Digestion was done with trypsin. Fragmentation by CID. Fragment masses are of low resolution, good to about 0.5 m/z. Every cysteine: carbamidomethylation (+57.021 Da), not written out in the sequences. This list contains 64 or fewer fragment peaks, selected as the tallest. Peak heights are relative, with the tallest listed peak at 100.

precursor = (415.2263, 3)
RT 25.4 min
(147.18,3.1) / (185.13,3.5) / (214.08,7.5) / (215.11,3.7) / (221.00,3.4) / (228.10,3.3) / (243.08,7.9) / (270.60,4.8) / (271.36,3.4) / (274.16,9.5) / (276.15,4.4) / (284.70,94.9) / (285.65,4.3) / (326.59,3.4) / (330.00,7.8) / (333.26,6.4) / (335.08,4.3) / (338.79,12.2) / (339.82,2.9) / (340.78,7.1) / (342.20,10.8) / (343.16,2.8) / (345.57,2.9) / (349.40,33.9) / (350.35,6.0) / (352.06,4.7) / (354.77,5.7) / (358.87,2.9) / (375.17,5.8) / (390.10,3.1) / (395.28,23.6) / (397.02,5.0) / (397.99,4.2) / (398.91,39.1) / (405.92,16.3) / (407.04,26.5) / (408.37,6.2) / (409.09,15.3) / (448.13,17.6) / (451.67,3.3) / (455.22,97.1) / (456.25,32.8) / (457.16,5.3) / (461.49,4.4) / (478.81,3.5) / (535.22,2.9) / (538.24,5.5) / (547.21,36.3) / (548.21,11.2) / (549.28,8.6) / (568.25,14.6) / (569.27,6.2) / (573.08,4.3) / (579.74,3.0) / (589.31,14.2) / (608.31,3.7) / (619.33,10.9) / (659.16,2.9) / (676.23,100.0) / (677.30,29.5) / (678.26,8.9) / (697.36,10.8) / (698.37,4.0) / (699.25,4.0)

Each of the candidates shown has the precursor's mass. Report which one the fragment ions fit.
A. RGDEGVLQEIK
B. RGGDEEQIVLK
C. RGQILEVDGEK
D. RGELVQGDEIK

C, RGQILEVDGEK.

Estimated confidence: high, 99%
Annotation:
b2 214.08
y5++ 274.16
y2 276.15
b5++ 284.70
y6++ 338.79
b3 342.20
b6++ 349.40
y7++ 395.28
b7++ 398.91
y4 448.13
y8++ 451.67
b4 455.22
y5 547.21
y5 13C 548.21
b5 568.25
b5 13C 569.27
y6 676.23
y6 13C 677.30
b6 697.36
b6 13C 698.37